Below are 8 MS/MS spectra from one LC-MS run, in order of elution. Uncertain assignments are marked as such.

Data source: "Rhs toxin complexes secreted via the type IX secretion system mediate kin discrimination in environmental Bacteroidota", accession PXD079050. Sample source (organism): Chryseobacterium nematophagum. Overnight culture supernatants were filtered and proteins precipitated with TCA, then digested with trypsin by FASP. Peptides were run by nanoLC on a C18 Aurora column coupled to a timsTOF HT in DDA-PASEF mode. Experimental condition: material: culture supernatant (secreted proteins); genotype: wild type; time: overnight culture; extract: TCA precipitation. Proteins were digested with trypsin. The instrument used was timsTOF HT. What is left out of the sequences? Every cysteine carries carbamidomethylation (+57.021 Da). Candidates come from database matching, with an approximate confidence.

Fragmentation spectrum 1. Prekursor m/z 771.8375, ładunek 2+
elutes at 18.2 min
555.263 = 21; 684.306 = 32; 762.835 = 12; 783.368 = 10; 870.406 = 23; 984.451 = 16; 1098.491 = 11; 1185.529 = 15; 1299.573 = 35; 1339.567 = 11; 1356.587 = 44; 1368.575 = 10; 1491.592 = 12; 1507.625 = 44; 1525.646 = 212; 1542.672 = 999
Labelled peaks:
555.263: y4
684.306: y5
783.368: y6
870.406: y7
984.451: y8
1098.491: y9
1185.529: y10
1299.573: y11
1356.587: y12
1339.567: y12-NH3
762.835: precursor-H2O 2+
1542.672: precursor
Assignment: WGNSNNSVENHQ[Deamidated]R
Reliability: 0.60
Next best: WGNSNNSVEN[Deamidated]HQR (0.35)
The doubt is over which residue is modified.
Observed mass: 1541.660 Da

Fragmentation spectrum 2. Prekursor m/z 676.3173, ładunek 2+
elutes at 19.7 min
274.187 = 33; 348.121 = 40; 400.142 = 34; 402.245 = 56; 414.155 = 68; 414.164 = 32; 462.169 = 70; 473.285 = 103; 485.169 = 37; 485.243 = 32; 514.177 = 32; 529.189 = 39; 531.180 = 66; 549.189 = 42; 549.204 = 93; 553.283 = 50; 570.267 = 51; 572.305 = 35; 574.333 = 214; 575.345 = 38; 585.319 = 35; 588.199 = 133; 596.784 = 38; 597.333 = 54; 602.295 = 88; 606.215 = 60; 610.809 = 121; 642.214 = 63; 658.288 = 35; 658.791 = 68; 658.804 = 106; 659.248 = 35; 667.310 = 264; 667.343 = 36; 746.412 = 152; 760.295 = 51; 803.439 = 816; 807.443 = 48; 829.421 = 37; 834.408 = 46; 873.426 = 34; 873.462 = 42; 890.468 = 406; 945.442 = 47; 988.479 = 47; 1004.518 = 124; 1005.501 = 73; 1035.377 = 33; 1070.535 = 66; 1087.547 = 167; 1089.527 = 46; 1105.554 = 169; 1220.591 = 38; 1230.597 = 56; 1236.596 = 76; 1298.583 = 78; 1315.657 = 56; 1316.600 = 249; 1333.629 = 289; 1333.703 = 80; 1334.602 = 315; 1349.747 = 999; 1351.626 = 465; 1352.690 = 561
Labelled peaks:
274.187: y2
402.245: y3
473.285: y4
574.333: y5
746.412: y7
803.439: y8
890.468: y9
1004.518: y10
1105.554: y11
553.283: y11 2+
1220.591: y12
610.809: y12 2+
348.121: b3
462.169: b4
549.204: b5
606.215: b6
873.426: y9-NH3
1087.547: y11-H2O
602.295: y12-NH3 2+
531.180: b5-H2O
588.199: b6-H2O
659.248: b7-H2O
760.295: b8-H2O
667.310: precursor-H2O 2+
1351.626: precursor
Assignment: MN[Deamidated]TNSGATTAQVR
Reliability: 0.99
Monoisotopic mass: 1350.6198 Da | Precursor mass error: +0.2 ppm | Explained intensity: 48% | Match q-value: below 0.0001 | Source protein: T9SS C-terminal target domain-containing protein (D1632_18005, A0A3M7L8A7) | Observed mass: 1350.620 Da

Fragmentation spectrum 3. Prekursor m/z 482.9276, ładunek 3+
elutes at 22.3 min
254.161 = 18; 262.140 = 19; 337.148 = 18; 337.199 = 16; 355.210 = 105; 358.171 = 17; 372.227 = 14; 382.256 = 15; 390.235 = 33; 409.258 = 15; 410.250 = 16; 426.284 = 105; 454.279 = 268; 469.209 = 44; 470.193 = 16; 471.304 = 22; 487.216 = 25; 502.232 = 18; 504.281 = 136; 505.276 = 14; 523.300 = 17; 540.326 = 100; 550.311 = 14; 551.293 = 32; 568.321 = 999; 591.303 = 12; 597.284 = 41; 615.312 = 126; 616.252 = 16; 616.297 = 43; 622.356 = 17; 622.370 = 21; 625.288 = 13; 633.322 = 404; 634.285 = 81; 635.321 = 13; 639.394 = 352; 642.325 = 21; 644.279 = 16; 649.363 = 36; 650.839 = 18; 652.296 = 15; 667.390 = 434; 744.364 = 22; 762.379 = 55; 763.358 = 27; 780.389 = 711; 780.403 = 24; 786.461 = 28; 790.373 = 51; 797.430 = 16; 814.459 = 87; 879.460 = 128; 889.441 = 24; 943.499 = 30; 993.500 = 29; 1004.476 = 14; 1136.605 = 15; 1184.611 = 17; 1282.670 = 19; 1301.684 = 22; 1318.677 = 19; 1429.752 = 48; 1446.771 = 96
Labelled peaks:
262.140: y2
390.235: y3
504.281: y4
633.322: y5
780.389: y6
879.460: y7
993.500: y8
254.161: b2
355.210: b3
454.279: b4
568.321: b5
667.390: b6
814.459: b7
943.499: b8
650.839: b11 2+
372.227: y3-H2O
615.312: y5-H2O
616.297: y5-NH3
762.379: y6-H2O
763.358: y6-NH3
337.199: b3-H2O
550.311: b5-H2O
551.293: b5-NH3
797.430: b7-NH3
642.325: b11-NH3 2+
426.284: a4
540.326: a5
639.394: a6
786.461: a7
1446.771: precursor
358.171: internal-NKN[Deamidated]
487.216: internal-ENKN[Deamidated]
Assignment: RPTVNVFENKN[Deamidated]K
Reliability: 0.98
Monoisotopic mass: 1445.7627 Da | Precursor mass error: -1.2 ppm | Explained intensity: 86% | Observed mass: 1445.761 Da

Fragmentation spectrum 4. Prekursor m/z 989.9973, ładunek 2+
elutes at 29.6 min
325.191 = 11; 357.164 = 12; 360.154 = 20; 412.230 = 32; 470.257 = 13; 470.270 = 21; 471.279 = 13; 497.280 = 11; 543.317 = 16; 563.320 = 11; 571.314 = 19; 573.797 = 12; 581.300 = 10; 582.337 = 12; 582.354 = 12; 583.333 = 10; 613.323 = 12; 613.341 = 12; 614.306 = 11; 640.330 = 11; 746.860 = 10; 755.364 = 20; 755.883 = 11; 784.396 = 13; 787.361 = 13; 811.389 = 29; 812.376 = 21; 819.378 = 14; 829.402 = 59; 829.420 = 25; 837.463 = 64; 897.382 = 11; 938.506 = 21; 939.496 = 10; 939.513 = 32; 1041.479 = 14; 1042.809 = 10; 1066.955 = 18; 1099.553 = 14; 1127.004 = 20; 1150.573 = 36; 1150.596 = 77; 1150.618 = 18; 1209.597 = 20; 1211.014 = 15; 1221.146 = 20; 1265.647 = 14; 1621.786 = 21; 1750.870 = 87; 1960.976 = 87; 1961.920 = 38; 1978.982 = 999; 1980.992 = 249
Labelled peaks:
412.230: y4
582.337: y6
837.463: y9
938.506: y10
1150.596: y12
755.364: y16 2+
1750.870: y19
470.257: b5
571.314: b6
829.402: b9
1041.479: b11
746.860: y16-NH3 2+
640.330: b7-H2O
811.389: b9-H2O
812.376: b9-NH3
543.317: a6
1978.982: precursor
360.154: internal-TSGN
Assignment: LN[Deamidated]LGATSGNPDTPSAGIHGAK
Reliability: 0.85
Monoisotopic mass: 1977.9756 Da | Precursor mass error: +2.3 ppm | Explained intensity: 64% | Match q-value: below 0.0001 | Source protein: Uncharacterized protein (D1632_15980, A0A3M7L8X8) | Observed mass: 1977.980 Da

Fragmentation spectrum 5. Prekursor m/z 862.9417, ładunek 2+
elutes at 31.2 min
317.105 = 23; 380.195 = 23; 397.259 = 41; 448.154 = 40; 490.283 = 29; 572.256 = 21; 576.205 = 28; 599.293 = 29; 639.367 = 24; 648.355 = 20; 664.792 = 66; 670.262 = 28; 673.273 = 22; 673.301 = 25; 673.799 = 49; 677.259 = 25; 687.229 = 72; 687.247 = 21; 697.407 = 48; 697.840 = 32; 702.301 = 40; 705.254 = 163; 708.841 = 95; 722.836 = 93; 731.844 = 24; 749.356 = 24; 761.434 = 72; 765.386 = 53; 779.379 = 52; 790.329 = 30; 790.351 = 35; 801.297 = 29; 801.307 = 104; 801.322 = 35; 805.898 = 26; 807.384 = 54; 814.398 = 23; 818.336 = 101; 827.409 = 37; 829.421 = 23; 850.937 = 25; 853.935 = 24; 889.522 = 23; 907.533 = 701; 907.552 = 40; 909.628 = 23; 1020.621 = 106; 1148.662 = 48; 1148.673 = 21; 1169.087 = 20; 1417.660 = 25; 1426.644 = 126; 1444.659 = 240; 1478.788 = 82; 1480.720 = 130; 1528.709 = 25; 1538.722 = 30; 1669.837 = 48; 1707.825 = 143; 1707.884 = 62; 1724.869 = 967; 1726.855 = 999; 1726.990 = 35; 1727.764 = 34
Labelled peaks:
397.259: y3
697.407: y6
907.533: y8
1020.621: y9
1148.673: y10
639.367: y11 2+
448.154: b4
705.254: b6
818.336: b7
889.522: y8-H2O
687.247: b6-H2O
801.307: b7-NH3
677.259: a6
853.935: precursor-H2O 2+
1724.869: precursor
Assignment: MNSDQ[Deamidated]QIPLTAQHLK
Reliability: 0.50
Next best: MNSDQQ[Deamidated]IPLTAQHLK (0.30)
The doubt is over which residue is modified.
Observed mass: 1723.869 Da

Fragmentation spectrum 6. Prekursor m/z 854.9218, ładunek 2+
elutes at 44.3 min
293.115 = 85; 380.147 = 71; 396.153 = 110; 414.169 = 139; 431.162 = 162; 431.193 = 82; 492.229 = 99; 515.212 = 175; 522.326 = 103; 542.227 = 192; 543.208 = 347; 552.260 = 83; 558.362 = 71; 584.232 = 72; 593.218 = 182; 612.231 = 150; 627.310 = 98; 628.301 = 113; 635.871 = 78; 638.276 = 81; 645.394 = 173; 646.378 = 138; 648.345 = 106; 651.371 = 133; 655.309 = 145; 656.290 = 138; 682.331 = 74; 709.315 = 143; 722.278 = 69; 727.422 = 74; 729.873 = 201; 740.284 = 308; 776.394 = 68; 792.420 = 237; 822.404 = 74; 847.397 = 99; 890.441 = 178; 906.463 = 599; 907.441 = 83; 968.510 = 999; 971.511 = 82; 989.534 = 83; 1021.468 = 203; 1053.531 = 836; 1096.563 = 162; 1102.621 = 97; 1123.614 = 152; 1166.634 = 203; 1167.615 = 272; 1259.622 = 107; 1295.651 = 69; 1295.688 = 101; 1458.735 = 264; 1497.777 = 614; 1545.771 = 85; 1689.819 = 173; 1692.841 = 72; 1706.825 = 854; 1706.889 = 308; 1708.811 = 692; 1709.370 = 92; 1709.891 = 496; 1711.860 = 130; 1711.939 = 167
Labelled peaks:
558.362: y5
645.394: y6
792.420: y7
906.463: y8
1053.531: y9
1166.634: y10
1295.651: y11
648.345: y11 2+
1458.735: y12
729.873: y12 2+
1545.771: y13
414.169: b3
543.208: b4
656.290: b5
1102.621: y10-CH4SO
396.153: b3-H2O
638.276: b5-H2O
515.212: a4
628.301: a5
380.147: internal-SYQ[Deamidated]
Assignment: YSYQ[Deamidated]IFNM[Oxidation]SGQIIK
Reliability: 0.95
Monoisotopic mass: 1707.8178 Da | Precursor mass error: +6.6 ppm | Explained intensity: 32% | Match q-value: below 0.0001 | Observed mass: 1707.829 Da

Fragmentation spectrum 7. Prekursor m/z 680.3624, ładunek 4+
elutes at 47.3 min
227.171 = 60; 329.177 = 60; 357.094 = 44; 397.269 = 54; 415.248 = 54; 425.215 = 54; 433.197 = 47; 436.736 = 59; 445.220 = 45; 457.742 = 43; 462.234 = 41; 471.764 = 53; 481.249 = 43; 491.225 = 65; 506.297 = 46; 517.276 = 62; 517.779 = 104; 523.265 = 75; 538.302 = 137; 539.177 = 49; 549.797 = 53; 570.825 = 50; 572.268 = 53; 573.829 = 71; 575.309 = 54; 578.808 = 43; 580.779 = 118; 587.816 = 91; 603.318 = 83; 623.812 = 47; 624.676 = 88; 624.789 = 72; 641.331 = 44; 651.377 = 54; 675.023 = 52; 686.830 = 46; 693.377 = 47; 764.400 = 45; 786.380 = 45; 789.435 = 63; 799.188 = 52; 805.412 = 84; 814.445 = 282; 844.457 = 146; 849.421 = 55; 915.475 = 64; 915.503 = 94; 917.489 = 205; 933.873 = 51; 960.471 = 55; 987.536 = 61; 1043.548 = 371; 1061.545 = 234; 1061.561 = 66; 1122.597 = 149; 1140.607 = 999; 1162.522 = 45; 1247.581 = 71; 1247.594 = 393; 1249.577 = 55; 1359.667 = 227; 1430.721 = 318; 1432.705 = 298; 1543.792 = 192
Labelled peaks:
844.457: y7
915.503: y8
623.812: y11 2+
1359.667: y12
1430.721: y13
1543.792: y14
641.331: b5
917.489: b7
1061.545: b9
587.816: b10 2+
786.380: b6-H2O
1043.548: b9-H2O
578.808: b10-H2O 2+
Assignment: FLHKDYLGSILAISDEAGNKLEQR with an M+1 precursor
Reliability: 0.85
Monoisotopic mass: 2716.4184 Da | Explained intensity: 29% | Source protein: Teneurin-like YD-shell domain-containing protein (D1632_10710, A0A3M7LBY0) | Observed mass: 2717.420 Da (M+1 peak)

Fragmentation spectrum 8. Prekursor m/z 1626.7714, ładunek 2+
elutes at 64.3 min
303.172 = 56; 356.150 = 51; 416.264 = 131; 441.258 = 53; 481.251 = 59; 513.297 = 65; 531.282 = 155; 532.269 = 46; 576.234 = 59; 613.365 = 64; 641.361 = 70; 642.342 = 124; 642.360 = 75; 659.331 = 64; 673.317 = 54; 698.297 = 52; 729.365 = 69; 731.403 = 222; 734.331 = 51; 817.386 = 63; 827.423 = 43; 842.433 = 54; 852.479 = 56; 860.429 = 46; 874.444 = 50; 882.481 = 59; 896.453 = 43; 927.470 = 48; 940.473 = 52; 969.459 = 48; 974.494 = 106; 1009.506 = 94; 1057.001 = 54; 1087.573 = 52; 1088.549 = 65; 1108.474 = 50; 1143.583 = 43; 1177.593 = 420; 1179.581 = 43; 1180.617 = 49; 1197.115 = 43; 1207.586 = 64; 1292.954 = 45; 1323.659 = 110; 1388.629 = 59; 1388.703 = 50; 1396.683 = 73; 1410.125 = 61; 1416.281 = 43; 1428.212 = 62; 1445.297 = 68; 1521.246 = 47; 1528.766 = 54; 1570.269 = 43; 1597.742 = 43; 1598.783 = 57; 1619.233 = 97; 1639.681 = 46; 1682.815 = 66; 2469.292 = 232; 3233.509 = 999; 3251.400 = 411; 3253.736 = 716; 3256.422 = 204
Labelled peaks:
303.172: y2
416.264: y3
531.282: y4
731.403: y6
1323.659: y11
1682.815: y15
513.297: b5
642.342: b6
729.365: b7
860.429: b8
1088.549: b10
Assignment: VQTALQ[Deamidated]SMLN[Deamidated]GFYDSGTNFPANYSIDIQR
Reliability: 0.30
Next best: VQTALQ[Deamidated]SMLNGFYDSGTNFPANYSIDIQR with an M+1 precursor (0.20); VQTALQSMLN[Deamidated]GFYDSGTNFPANYSIDIQR with an M+1 precursor (0.15); VQTALQSMLNGFYDSGTN[Deamidated]FPAN[Deamidated]YSIDIQR (0.15)
Observed mass: 3251.528 Da